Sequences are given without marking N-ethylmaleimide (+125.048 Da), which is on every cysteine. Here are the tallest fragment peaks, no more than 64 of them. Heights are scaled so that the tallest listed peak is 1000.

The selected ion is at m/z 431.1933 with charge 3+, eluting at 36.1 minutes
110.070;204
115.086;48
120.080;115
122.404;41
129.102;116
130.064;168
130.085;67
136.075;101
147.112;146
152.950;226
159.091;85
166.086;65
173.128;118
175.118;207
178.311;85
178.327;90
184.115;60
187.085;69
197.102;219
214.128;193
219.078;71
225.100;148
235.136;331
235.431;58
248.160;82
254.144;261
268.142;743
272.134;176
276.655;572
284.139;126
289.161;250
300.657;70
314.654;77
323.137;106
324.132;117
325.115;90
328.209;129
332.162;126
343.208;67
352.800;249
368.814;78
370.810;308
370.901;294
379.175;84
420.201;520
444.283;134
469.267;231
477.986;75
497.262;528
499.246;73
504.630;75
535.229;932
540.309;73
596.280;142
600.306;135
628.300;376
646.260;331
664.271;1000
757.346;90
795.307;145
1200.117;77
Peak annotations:
imm. W 159.091
y1 175.118
b2-NH3 197.102
b2 214.128
y2-NH3 272.134
PW internal 284.139
y2 289.161
b5^2 314.654
b6^2 379.175
y3 420.201
a4 469.267
b4 497.262
y4 535.229
a5 600.306
b5 628.300
y5-H2O 646.260
y5 664.271
b6 757.346
y6 795.307
Possible peptides:
- GRPWMEDMNR [0.99]
Molecular formula: C53H82N18O16S2
Mass error: -1.3 ppm
Cleavages seen: 7 of 9
Measured neutral mass: 1290.558 Da

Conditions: The study covers Yarrowia lipolytica and Rhodotorula toruloides. Conditions of this sample: strain: IFO0880; material: cells; method: label-free data-dependent acquisition, Orbitrap Fusion Lumos. Protein cleavage by trypsin. Ion dissociation was performed by HCD.